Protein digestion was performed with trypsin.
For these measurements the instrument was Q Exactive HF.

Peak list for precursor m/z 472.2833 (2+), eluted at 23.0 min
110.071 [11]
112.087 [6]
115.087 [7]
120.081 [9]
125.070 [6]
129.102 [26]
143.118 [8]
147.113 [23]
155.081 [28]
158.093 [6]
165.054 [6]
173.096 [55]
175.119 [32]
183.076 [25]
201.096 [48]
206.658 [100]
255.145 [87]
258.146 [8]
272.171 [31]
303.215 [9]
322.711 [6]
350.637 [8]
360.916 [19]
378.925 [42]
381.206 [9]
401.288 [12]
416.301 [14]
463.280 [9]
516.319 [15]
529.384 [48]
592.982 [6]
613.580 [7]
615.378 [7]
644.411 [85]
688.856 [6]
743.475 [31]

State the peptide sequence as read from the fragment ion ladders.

Given a precursor m/z of 472.2833 and a charge of 2+, the neutral mass equals 942.552 Da.

The y ladder begins at 19.018 (water plus a proton) and is read from the C-terminus:
y1 147.113: +128.095 = K
y2 303.215: +156.102 = R
y3 416.301: +113.086 = L/I
y4 529.384: +113.083 = L/I
y5 644.411: +115.027 = D
y6 743.475: +99.064 = V
Step from the final y ion to the whole peptide (MH+): 200.08 = a gap consistent with A + E

The steps fix [200.08 Da]VDLLRK, where a mass stands for residues that they leave open. L stands for leucine or isoleucine, which have the same mass.

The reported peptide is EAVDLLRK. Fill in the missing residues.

- EA: calculated 200.080, observed 200.08
Whole peptide: calculated 942.550 Da, measured 942.552.

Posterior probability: 99%
Peak labels:
* 644.411 = y5
* 529.384 = y4
* 743.475 = y6
* 129.102 = y1-H2O
* 183.076 = b2-H2O
* 147.113 = y1
* 416.301 = y3
* 303.215 = y2
* 463.280 = prec-H2O++
* 112.087 = imm R-NH3
* 322.711 = y5++